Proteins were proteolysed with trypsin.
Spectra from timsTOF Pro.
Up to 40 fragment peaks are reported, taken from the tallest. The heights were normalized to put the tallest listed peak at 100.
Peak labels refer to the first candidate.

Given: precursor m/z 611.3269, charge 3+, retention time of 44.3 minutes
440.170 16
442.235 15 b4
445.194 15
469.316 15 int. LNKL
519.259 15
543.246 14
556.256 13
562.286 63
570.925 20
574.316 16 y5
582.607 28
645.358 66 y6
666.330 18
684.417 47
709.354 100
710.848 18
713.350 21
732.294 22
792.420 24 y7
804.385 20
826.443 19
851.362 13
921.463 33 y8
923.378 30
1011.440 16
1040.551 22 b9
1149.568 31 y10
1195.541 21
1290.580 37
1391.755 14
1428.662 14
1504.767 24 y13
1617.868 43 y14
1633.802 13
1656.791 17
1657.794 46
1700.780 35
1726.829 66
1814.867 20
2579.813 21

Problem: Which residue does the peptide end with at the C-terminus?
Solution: Lysine, K.

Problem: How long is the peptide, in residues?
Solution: It contains 16 residues.

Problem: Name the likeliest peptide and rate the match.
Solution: DVLNKLPMEFAVEAQK 0.99

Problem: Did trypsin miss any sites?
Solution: Missed sites: 1, after K5.